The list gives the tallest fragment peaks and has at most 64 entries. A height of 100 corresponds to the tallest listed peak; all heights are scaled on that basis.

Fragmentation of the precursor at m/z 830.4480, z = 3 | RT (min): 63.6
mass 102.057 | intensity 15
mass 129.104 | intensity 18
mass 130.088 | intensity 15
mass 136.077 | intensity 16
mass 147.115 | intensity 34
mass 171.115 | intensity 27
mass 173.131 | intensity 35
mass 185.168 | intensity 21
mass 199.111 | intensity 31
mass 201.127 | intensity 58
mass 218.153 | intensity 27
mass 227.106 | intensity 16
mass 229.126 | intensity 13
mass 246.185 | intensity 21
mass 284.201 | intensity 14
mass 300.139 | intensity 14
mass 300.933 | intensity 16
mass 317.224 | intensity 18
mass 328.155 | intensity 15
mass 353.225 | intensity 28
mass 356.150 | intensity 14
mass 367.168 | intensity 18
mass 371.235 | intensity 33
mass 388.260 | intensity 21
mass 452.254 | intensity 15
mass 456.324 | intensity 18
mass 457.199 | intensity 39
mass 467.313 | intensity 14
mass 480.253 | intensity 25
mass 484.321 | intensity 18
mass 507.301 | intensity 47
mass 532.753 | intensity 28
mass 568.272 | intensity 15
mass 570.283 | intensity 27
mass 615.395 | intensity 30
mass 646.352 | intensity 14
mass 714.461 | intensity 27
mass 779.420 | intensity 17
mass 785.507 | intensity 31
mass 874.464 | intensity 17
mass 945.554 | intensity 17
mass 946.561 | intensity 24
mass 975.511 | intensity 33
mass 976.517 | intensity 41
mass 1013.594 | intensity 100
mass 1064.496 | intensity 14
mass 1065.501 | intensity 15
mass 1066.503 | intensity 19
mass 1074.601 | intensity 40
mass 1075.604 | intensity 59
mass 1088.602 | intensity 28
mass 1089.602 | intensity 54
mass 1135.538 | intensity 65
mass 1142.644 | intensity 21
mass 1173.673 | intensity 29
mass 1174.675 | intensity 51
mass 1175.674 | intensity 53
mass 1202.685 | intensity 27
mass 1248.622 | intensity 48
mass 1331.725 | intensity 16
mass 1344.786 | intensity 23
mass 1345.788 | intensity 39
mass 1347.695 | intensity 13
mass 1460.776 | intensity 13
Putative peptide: LPESLSLQDGALVEPMAVAVQAVK and an aluminium ion in place of three protons (+23.958 Da), position not fixed by the fragments (confidence 0.40); else something else (confidence 0.60)
Fragment annotation: y1 (147.12); y2 (246.19); y3 (317.22); y6 (615.40); y7 (714.46); y8 (785.51); y10 (1013.59); y10(2+) (507.30); y11 (1142.64); y19(2+) (975.51); b10 (1064.50); b11 (1135.54); b12 (1248.62); b13 (1347.70); y1-H2O (129.10); y1-NH3 (130.09); int. ALV (284.20); imm. E (102.06); b10 isotope (1065.50); b10 2nd isotope (1066.50)

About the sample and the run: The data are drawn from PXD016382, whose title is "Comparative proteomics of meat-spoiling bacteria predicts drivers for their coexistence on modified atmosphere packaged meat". Experimental condition: material: bacterial cells; medium: meat simulation medium; time: exponential growth phase. The peptides come from proteins digested with trypsin. Which instrument and fragmentation? Q Exactive HF-X and HCD.